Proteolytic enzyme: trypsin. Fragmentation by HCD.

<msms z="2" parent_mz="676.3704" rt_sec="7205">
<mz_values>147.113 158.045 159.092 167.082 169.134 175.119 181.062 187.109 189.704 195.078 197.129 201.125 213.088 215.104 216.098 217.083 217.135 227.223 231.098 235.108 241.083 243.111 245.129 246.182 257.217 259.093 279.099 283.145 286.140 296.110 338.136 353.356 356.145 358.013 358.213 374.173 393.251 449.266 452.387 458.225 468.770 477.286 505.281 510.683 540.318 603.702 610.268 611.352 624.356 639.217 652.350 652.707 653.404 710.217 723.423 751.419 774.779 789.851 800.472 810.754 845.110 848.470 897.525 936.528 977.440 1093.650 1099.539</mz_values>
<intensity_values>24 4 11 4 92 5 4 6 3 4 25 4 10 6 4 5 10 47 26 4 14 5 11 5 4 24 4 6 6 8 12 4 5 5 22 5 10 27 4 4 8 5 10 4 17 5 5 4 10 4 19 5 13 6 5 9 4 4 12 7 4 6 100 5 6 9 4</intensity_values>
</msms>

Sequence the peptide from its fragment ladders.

The precursor is at m/z 676.3704, its charge is 2+, and its neutral mass is 1350.726 Da.

y series, read from the C-terminus, starting from water plus a proton (19.018):
y1 147.113: +128.095 = K
y2 246.182: +99.069 = V
y3 393.251: +147.069 = F
y4 540.318: +147.067 = F
y5 653.404: +113.086 = L/I
y6 800.472: +147.068 = F
y7 897.525: +97.053 = P
y9 1093.650: +196.125 = a gap that may be P + V (this step gives no order)
Gap from the last y ion to MH+: 258.08 = a mass that would fit E + E

b ions read from the N-terminal end; the starting point is a proton (1.007):
b2 259.093: +258.086 = a mass that would fit E + E
b3 356.145: +97.052 = P

The complement of y 897.525 lies 99.07 from b 356.145: V

What the steps support is [258.086 Da]PVPFLFFVK; they leave the rest open. L = Leu or Ile.

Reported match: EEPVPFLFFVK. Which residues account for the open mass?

The gap of 258.086 is EE, calculated 258.085.
Total: 1350.722 Da calculated, 1350.726 Da from the precursor.

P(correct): 99%
Fragment matches: 147.113 -> y1, 231.098 -> a2, 241.083 -> b2-18, 246.182 -> y2, 259.093 -> b2, 338.136 -> b3-18, 356.145 -> b3, 358.213 -> int PFL, 393.251 -> y3, 449.266 -> y7^2, 505.281 -> int PFLF, 540.318 -> y4, 652.350 -> int PFLFF, 653.404 -> y5, 751.419 -> int PFLFFV, 800.472 -> y6, 897.525 -> y7, 1093.650 -> y9